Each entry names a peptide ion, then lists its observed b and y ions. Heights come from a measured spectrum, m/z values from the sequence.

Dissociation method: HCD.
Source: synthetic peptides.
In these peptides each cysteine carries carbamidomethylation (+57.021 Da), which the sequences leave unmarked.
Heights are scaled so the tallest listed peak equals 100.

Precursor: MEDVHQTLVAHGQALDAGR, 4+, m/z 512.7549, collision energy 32
175.119	17	y1
232.140	4	y2
261.090	17	b2
303.178	73	y3
376.117	7	b3
418.204	32	y4
462.736	50	y9 2+
498.254	26	y10 2+
525.278	65	y15 3+
531.289	27	y5
547.789	18	y11 2+
558.301	19	y16 3+
596.643	44	y17 3+
602.326	39	y6
604.331	35	y12 2+
612.245	5	b5
631.303	4	b11 2+
639.657	73	y18 3+
654.855	38	y13 2+
718.884	40	y14 2+
723.843	6	b13 2+
730.384	21	y7
787.406	100	y8
924.465	16	y9
995.502	15	y10
1094.570	6	y11

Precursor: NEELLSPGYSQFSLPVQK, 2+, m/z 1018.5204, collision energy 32
147.113	3	y1
244.093	68	b2
275.171	13	y2
373.135	100	b3
374.240	3	y3
471.293	88	y4
486.219	49	b4
584.377	11	y5
599.304	9	b5
671.409	14	y6
675.856	7	y12 2+
686.336	6	b6
719.372	2	y13 2+
818.477	8	y7
946.536	3	y8
1033.568	10	y9
1196.631	3	y10
1253.652	6	y11
1350.705	57	y12
1437.737	27	y13
1550.821	8	y14
1663.905	2	y15

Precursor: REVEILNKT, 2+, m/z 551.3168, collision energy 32
120.066	7	y1
248.160	24	y2
257.635	2	b4 2+
286.151	1	b2
314.177	4	b5 2+
362.203	9	y3
385.219	4	b3
475.287	3	y4
491.788	1	b8 2+
514.262	50	b4
588.372	2	y5
627.346	91	b5
740.430	100	b6
854.473	92	b7
982.568	4	b8

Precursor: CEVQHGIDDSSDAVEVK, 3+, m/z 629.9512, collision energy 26
147.113	27	y1
246.181	33	y2
290.081	50	b2
327.637	12	b5 2+
356.148	44	b6 2+
374.198	5	y7 2+
375.224	24	y3
389.149	14	b3
412.690	17	b7 2+
470.203	38	b8 2+
474.292	16	y4
517.208	7	b4
527.717	43	b9 2+
545.329	30	y5
571.233	22	b10 2+
614.749	4	b11 2+
654.266	14	b5
660.356	48	y6
672.262	29	b12 2+
686.323	36	y13 2+
707.781	19	b13 2+
711.288	18	b6
747.388	100	y7
750.352	8	y14 2+
757.315	7	b14 2+
799.886	88	y15 2+
821.836	10	b15 2+
824.372	16	b7
834.420	39	y8
864.408	16	y16 2+
939.399	9	b8
949.447	28	y9
1054.426	11	b9
1064.474	56	y10
1177.558	6	y11
1234.580	11	y12
1371.639	3	y13